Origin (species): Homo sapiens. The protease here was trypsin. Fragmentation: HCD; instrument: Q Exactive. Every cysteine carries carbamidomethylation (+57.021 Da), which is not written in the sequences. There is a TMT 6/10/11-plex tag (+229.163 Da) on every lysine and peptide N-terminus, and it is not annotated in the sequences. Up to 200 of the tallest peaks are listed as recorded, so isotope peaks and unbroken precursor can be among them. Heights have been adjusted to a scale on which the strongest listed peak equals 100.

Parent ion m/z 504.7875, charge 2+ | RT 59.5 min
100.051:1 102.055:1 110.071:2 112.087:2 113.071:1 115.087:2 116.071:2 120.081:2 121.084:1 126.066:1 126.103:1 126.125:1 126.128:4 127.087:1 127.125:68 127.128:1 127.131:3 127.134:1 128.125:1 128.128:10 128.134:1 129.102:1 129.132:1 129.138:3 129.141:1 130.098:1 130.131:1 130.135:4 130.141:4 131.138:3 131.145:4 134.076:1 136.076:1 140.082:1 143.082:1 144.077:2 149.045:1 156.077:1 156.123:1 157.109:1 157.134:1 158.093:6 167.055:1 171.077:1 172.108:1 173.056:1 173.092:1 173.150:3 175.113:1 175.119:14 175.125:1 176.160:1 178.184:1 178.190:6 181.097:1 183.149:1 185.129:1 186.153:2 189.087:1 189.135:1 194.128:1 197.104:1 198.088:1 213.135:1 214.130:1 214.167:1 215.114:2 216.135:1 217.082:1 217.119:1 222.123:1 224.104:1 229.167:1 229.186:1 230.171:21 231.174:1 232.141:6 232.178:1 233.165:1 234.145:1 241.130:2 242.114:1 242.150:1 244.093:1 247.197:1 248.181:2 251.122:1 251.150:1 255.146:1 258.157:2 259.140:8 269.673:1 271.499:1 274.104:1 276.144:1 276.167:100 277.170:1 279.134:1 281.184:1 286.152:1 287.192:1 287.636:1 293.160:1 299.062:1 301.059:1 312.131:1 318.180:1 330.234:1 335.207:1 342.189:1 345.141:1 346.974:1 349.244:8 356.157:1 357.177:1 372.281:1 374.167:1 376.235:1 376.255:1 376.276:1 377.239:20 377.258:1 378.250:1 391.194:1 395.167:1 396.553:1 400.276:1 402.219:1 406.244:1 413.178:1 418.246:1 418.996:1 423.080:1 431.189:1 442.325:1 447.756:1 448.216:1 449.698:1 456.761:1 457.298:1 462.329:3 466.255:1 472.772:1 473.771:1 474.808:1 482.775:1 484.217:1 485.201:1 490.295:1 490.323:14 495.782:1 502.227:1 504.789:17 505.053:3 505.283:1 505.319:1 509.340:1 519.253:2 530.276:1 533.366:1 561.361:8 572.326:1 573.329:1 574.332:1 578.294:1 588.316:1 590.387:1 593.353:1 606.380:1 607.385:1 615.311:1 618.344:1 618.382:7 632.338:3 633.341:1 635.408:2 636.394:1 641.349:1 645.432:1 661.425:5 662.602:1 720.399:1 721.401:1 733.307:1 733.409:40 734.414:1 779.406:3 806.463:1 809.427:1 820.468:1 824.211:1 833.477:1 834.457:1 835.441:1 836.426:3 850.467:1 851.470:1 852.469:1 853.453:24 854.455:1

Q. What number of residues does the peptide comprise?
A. It contains 7 residues.

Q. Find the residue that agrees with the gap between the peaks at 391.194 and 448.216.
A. Gap of 57.022 observed, consistent with residue mass 57.021 for glycine (G).

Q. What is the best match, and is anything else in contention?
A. FLAGDTR (high, 99%)

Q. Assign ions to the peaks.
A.
m/z 276.167: y2
m/z 127.125: reporter ion
m/z 733.409: b5
m/z 230.171: whole tag
m/z 377.239: b1
m/z 504.789: precursor^2
m/z 490.323: b2
m/z 175.119: y1
m/z 128.128: reporter ion
m/z 259.140: y2-NH3
m/z 561.361: b3
m/z 349.244: a1
m/z 618.382: b4
m/z 158.093: y1-NH3
m/z 126.128: reporter ion
m/z 131.145: reporter ion
m/z 130.135: reporter ion
m/z 130.141: reporter ion
m/z 632.338: y6
m/z 462.329: a2
m/z 129.138: reporter ion
m/z 127.131: reporter ion
m/z 131.138: reporter ion
m/z 258.157: y2-H2O
m/z 112.087: imm(R-NH3)
m/z 120.081: imm(F)
m/z 519.253: y5
m/z 533.366: a3
m/z 129.132: reporter ion
m/z 157.109: y1-H2O
m/z 502.227: y5-NH3
m/z 431.189: y4-NH3
m/z 374.167: y3-NH3
m/z 345.141: internal-AGDT
m/z 834.457: b6
m/z 357.177: internal-LAGD
m/z 185.129: internal-LA
m/z 615.311: y6-NH3
m/z 448.216: y4
m/z 244.093: internal-AGD
m/z 127.128: reporter ion
m/z 495.782: precursor-H2O^2
m/z 806.463: a6
m/z 277.170: y2 M+1
m/z 274.104: internal-GDT
m/z 217.082: internal-DT
m/z 157.134: internal-LA-CO
m/z 734.414: b5 M+1
m/z 128.134: reporter ion
m/z 189.087: internal-DT-CO
m/z 391.194: y3
m/z 128.125: reporter ion
m/z 130.131: reporter ion
m/z 251.122: y5-H2O^2
m/z 242.150: internal-LAG
m/z 633.341: y6 M+1
m/z 590.387: a4
m/z 129.141: reporter ion
m/z 231.174: whole tag M+1
m/z 126.125: reporter ion
m/z 173.056: internal-GD
m/z 121.084: imm(F) M+1
m/z 127.134: reporter ion